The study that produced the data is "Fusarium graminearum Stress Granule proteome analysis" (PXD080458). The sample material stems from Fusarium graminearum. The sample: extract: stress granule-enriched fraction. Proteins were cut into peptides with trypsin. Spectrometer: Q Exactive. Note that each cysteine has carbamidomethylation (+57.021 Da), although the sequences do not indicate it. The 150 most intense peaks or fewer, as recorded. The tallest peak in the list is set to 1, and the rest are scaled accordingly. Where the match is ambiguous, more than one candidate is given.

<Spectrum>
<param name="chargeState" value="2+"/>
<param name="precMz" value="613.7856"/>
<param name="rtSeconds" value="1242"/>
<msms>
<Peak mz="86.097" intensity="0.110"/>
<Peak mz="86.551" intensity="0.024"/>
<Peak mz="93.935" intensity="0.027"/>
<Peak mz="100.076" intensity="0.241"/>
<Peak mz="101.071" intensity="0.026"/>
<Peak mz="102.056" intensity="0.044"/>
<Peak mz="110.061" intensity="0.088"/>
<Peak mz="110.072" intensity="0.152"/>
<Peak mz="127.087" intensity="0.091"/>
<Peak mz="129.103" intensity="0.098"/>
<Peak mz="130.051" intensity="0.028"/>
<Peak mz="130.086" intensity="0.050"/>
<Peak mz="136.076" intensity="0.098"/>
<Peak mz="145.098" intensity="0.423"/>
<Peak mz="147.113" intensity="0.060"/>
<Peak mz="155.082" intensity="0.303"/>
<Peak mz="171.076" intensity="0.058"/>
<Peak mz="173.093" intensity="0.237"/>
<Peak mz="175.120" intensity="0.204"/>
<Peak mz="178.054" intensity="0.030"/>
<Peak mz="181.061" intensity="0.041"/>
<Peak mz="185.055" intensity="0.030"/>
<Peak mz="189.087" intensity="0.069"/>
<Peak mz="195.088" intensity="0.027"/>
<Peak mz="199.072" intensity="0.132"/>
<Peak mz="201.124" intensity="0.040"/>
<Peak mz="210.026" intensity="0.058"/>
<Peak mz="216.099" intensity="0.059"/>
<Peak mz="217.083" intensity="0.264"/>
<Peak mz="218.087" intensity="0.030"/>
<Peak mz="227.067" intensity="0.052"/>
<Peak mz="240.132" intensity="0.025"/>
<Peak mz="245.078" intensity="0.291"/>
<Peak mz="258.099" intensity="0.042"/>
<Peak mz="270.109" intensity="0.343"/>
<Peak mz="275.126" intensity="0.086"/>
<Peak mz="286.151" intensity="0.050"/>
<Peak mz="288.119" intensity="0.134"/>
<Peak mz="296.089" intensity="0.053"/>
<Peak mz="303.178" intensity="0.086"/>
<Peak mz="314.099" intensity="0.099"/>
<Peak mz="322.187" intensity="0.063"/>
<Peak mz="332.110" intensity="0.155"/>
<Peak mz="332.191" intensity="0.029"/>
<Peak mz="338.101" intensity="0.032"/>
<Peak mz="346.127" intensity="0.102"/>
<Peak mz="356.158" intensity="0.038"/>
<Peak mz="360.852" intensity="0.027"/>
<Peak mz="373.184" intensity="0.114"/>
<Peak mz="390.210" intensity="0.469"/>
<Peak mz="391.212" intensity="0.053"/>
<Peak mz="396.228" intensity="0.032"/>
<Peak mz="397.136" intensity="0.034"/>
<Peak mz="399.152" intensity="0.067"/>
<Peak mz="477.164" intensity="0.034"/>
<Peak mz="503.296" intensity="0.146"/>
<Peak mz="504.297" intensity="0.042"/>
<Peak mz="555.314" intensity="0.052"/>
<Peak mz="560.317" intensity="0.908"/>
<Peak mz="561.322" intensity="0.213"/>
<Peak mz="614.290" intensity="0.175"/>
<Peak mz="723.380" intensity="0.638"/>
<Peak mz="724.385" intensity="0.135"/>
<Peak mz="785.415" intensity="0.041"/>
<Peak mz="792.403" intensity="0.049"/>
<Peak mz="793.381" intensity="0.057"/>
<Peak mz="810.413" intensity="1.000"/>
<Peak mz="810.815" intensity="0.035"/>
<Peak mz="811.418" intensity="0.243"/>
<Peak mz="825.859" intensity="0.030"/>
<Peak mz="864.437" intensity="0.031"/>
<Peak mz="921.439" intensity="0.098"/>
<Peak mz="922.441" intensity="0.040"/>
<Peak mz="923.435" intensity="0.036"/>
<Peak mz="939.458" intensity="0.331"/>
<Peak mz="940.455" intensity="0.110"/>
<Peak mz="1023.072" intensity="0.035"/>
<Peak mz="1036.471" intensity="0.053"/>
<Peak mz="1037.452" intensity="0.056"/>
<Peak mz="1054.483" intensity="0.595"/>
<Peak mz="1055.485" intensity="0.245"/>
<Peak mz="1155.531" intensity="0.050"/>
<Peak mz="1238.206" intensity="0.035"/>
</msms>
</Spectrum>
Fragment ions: 86.097 immonium L/I; 101.071 immonium Q; 102.056 immonium E; 136.076 immonium Y; 145.098 a2; 155.082 b2-18; 173.093 b2; 175.120 y1; 189.087 internal-TD-28; 199.072 internal-TD-18; 201.124 internal-IS; 216.099 internal-SQ; 217.083 internal-TD; 218.087 internal-TD 13C; 227.067 internal-DE-18; 245.078 internal-DE; 270.109 b3-18; 286.151 y2-17; 288.119 b3; 303.178 y2; 314.099 internal-DES-18; 332.110 internal-DES; 346.127 internal-TDE; 373.184 y3-17; 390.210 y3; 391.212 y3 13C; 399.152 b4-18; 503.296 y4; 504.297 y4 13C; 560.317 y5; 561.322 y5 13C; 723.380 y6; 724.385 y6 13C; 792.403 y7-18; 793.381 y7-17; 810.413 y7; 811.418 y7 13C; 921.439 y8-18; 922.441 y8-18 13C; 939.458 y8; 940.455 y8 13C; 1036.471 y9-18; 1037.452 y9-17; 1054.483 y9; 1055.485 y9 13C; 1155.531 y10
Peptide call: ATDESYGISQR [0.99]
Formula: C50H79N15O21
Calculated mass: 1225.5575 Da
Precursor mass error: -0.7 ppm
Explained intensity: 81%
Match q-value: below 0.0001
Neutral mass: 1225.557 Da
Order taken from the database: none